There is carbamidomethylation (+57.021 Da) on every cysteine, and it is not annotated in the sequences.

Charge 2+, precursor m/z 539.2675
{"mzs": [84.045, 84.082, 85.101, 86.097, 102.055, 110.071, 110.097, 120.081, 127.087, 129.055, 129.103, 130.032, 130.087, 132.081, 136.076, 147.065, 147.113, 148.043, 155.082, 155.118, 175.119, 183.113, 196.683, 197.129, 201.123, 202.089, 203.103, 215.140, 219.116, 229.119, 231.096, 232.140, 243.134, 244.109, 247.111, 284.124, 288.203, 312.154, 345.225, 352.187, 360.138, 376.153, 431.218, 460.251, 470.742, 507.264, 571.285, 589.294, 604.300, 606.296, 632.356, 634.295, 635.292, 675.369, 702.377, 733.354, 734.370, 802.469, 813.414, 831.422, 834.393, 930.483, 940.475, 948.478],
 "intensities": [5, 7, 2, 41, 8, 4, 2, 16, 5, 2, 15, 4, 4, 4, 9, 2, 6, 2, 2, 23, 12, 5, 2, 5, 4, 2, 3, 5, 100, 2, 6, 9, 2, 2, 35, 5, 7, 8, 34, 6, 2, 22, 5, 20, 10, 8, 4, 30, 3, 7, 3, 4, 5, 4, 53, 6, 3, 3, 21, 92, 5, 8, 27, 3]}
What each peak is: 175.119 y1+ +R; 232.140 y2+ +G; 345.225 y3+ +L; 460.251 y4+ +D; 589.294 y5+ +E; 702.377 y6+ +L; 831.422 y7+ +E; 930.483 y8+ +V; 247.111 b2+ +M(ox)V; 376.153 b3+ +E; 571.285 y5-H2O+; 813.414 y7-H2O+; 183.113 b2-CH4SO+; 312.154 b3-CH4SO+; 219.116 a2+; 507.264 p-CH4SO++; 201.123 int. VE-CO; 215.140 int. EL-CO; 229.119 int. VE; 243.134 int. EL; 84.045 immonium E-H2O; 86.097 immonium L/I; 102.055 immonium E
Candidate: M(ox)VELEDLGR
Probability correct: 0.99
Mass error: +3.0 ppm; Explained intensity: 69%; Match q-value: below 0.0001; Species: Sordaria macrospora; Measured neutral mass: 1076.520 Da

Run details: Sample: Sordaria macrospora. Experimental condition: strain: R19027 (wild type); genotype: wild type; genome: PRJNA391581; material: mycelium; time: 7 days; medium: BMM liquid medium; method: trypsin digestion, pH 8. The peptides come from proteins digested with trypsin.